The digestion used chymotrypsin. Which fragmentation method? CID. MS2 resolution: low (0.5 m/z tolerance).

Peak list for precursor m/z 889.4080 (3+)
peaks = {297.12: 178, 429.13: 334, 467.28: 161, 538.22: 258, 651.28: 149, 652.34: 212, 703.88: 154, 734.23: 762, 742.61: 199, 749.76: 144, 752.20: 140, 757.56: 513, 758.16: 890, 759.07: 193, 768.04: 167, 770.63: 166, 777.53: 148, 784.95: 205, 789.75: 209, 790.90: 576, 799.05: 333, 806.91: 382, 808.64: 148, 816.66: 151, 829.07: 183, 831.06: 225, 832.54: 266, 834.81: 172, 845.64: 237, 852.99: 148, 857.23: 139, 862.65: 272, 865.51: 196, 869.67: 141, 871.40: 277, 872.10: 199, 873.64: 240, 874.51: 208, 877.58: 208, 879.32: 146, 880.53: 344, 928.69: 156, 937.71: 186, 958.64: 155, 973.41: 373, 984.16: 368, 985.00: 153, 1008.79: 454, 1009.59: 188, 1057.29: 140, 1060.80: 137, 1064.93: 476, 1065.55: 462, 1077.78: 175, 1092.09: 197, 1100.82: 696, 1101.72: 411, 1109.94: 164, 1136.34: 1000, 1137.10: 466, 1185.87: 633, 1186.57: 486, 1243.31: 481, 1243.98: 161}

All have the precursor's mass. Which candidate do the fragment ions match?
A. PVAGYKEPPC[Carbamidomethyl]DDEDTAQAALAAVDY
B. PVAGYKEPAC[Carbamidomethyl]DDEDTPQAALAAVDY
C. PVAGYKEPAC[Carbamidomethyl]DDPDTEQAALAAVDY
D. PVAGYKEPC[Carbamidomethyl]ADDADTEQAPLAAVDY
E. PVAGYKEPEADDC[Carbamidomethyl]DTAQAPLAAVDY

It is C, PVAGYKEPAC[Carbamidomethyl]DDPDTEQAALAAVDY. How many b and y ions match? 13 for A, 14 for B, 16 for C, 11 for D and 10 for E.

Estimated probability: 0.90
Annotated peaks: 297.12: y2 | 467.28: y4 | 538.22: y5 | 651.28: y6 | 652.34: b12^2 | 758.16: b14^2 | 873.64: b16^2 | 937.71: b17^2 | 973.41: b18^2 | 1008.79: b19^2 | 1064.93: b20^2 | 1100.82: b21^2 | 1136.34: b22^2 | 1185.87: b23^2 | 1243.31: b24^2